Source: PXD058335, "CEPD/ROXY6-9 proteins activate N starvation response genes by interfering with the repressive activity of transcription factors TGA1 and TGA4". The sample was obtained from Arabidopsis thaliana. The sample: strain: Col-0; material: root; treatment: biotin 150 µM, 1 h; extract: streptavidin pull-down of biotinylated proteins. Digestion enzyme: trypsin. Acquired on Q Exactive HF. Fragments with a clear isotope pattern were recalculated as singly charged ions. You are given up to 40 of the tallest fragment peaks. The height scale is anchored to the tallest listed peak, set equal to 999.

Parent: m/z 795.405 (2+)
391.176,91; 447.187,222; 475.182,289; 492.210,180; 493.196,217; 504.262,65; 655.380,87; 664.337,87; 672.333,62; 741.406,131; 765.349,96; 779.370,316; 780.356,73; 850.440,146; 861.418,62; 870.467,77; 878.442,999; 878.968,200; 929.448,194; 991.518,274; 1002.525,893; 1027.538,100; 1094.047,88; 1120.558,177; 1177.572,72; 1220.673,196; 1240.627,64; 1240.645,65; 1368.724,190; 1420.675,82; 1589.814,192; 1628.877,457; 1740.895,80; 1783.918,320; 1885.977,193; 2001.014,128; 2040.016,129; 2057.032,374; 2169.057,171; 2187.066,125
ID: Q(-17.03)TDFIPSYPNLPSK
Chance of being right: 0.30
Precursor neutral mass: 1588.795 Da
Peak labels: 447.187 (a4) | 475.182 (b4) | 655.380 (y6) | 1002.525 (y9)